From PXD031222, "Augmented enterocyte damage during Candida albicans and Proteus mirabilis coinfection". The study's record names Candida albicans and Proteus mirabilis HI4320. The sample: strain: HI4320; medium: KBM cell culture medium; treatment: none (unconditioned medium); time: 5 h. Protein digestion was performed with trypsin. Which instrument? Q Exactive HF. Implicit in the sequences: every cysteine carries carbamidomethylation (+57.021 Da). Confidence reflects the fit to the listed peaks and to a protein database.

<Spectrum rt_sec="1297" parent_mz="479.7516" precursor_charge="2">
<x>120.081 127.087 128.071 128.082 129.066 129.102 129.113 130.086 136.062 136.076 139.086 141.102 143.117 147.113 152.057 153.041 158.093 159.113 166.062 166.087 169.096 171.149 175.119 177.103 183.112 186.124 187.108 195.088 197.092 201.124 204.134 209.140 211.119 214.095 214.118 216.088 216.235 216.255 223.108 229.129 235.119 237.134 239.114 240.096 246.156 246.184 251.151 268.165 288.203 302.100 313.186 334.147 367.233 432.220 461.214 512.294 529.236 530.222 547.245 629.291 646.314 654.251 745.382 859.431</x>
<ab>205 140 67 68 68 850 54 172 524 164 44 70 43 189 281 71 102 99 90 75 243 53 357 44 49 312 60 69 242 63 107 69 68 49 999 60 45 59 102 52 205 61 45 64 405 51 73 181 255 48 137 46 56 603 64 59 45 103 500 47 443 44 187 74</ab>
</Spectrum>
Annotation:
* 129.11 = imm R
* 158.09 = y1-NH3
* 175.12 = y1
* 186.12 = a2
* 197.09 = b2-NH3
* 214.12 = b2
* 229.13 = y2-NH3
* 246.16 = y2
* 302.10 = N[Deamidated]GE internal
* 313.19 = b3
* 432.22 = y4
* 529.24 = y5-H2O
* 530.22 = y5-NH3
* 547.25 = y5
* 629.29 = y6-NH3
* 646.31 = y6
* 745.38 = y7
* 859.43 = y8
Likeliest peptide: VNVVN[Deamidated]GEAR
Assignment confidence: secure, 99%
Could also be: none found
Molecular formula: C39H67N13O15 | Calculated mass: 957.4880 Da | Explained intensity: 46% | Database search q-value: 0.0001 | From protein: Dihydrolipoyl dehydrogenase (lpdA, B4F0Y6) | Position in protein: 110-118 | Protein's organism: Proteus mirabilis | Neutral mass: 957.489 Da